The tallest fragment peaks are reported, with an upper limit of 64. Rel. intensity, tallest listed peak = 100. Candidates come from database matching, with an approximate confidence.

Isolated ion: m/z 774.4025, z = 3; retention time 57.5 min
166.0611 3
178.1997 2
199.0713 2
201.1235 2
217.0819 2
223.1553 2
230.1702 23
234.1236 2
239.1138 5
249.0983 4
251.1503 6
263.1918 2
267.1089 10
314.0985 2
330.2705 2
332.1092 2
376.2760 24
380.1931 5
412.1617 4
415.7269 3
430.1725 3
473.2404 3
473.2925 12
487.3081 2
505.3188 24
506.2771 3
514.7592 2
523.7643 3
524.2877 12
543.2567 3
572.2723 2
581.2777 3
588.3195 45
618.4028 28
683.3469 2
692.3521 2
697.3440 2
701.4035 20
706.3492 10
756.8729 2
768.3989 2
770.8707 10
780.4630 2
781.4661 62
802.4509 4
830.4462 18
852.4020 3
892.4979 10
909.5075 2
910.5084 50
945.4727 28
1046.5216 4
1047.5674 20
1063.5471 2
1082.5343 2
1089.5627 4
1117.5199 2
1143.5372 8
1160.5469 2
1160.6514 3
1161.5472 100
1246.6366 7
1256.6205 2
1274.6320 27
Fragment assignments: 376.2760: y1 +K[+229.1629]; 505.3188: y2 +E; 618.4028: y3 +L; 781.4661: y4 +Y; 910.5084: y5 +E; 1047.5674: y6 +H; 524.2877: y6++; 1160.6514: y7 +I; 473.2925: b2 +K[+229.1629]D; 588.3195: b3 +D; 701.4035: b4 +L; 830.4462: b5 +E; 415.7269: b5++; 945.4727: b6 +D; 473.2404: b6++; 1046.5216: b7 +T; 523.7643: b7++; 1161.5472: b8 +D; 581.2777: b8++; 1274.6320: b9 +I; 706.3492: b10++ +H; 770.8707: b11++ +E; 852.4020: b12++ +Y; 487.3081: y2-H2O; 892.4979: y5-H2O; 514.7592: b7-H2O++; 1143.5372: b8-H2O; 572.2723: b8-H2O++; 1256.6205: b9-H2O; 697.3440: b10-H2O++; 330.2705: a1; 802.4509: a5; 1246.6366: a9; 768.3989: precursor-H2O+++; 199.0713: DT-H2O internal; 217.0819: DT internal; 223.1553: IH-CO internal; 239.1138: HE-CO internal; 249.0983: HE-H2O internal; 251.1503: IH internal; 267.1089: HE internal; 314.0985: DTD-H2O internal; 332.1092: DTD internal; 380.1931: IHE internal; 412.1617: HEY-H2O internal; 430.1725: HEY internal; 543.2567: IHEY internal; 230.1702: cleaved tag
Proposed sequence: K[+229.1629]DDLEDTDIHEYLEK[+229.1629] (0.65); or [+229.1629]-KDDLEDTDIHEYLEK[+229.1629] (0.30)
The doubt is over which residue is modified.
Neutral mass: 2320.186 Da

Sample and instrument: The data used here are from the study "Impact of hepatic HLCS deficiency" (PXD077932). The biological source of the sample is Mus musculus. Experimental condition: run type: fraction series; material: liver; genotype: Hlcs floxed; time: 24 h fasted; tmt mix: eGFP-injected control and iCre-injected Hlcs liver knockout; fraction: 24. The proteins underwent trypsin digestion. Mass spectrometer Orbitrap Fusion Lumos, fragmentation HCD.